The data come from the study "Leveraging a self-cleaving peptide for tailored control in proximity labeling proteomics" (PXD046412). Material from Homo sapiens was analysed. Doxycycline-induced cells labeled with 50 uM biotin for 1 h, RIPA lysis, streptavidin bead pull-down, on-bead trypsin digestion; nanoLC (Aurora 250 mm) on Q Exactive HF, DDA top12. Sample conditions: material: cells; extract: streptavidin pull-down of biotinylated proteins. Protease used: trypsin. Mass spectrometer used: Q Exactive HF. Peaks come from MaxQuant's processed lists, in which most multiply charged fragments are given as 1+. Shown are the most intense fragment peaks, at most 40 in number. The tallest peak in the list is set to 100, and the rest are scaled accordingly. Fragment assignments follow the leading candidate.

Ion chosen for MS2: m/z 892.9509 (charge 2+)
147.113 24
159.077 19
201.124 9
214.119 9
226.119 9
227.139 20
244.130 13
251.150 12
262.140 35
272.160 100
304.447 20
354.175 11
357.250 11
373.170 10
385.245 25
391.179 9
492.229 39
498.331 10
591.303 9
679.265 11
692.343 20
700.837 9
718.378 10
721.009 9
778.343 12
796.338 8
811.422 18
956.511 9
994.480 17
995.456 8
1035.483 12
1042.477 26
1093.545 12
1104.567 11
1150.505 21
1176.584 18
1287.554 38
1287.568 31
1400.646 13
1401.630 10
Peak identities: 147.11 = y1; 262.14 = y2; 391.18 = y3; 492.23 = y4; 591.30 = y5; 692.34 = y6; 1035.48 = y9; 1150.51 = y10; 1287.57 = y11; 1400.65 = y12; 700.84 = y12++; 159.08 = b2; 272.16 = b3; 385.25 = b4; 498.33 = b5; 994.48 = b9; 1093.55 = b10; 244.13 = y2-H2O; 373.17 = y3-H2O; 1176.58 = b11-H2O; 357.25 = a4; 201.12 = int. VT; 251.15 = int. LH
Peptide call: SALILHDDEVTVTEDK
Match probability: 99%
Other possibilities: -
PTMs: none
Molecular formula: C76H125N19O30
Share of listed intensity explained: 67%
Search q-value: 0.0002
Protein match: Large ribosomal subunit protein P1 (RPLP1, P05386)
Residues: 12-27
Neutral mass: 1783.887 Da